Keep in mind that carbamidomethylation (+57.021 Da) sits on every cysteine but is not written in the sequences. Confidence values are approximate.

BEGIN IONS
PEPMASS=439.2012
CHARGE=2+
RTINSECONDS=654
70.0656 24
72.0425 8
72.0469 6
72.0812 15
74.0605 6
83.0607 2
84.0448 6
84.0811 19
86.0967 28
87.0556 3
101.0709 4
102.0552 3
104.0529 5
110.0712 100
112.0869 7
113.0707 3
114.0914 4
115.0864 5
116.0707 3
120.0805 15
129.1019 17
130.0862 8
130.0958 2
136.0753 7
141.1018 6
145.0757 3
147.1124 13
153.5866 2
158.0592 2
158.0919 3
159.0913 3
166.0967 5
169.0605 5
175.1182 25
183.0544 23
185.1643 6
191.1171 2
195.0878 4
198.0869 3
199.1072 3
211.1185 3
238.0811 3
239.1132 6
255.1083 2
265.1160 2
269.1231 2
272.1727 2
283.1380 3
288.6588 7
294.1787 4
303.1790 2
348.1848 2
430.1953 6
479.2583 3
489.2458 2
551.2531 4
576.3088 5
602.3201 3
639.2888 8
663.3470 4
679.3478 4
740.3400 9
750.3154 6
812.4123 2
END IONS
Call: HTGMFER, probability 70%
Observed mass: 876.388 Da
Identified fragments: imm. H = 110.0712, y1 = 175.1182, imm. F = 120.0805, y6 = 740.3400, y5 = 639.2888, imm. R-NH3 = 112.0869, imm. E-H2O = 84.0448, prec-H2O(2+) = 430.1953, b2 = 239.1132, imm. T = 74.0605, imm. M = 104.0529, y1-NH3 = 158.0919, imm. E = 102.0552, a2 = 211.1185

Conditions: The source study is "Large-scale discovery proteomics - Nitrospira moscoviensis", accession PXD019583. Sample origin: Nitrospira moscoviensis. Recorded for this sample: run type: fraction series; strain: M-1; genome: NZ_CP011801.1; material: cells; medium: NOB mineral salts medium with nitrite; setting: membrane bioreactor, steady state; extract: soluble protein fraction, high pH reversed-phase fractionated; fraction: high pH fraction 3. Digestion: trypsin. These spectra were measured on Q Exactive.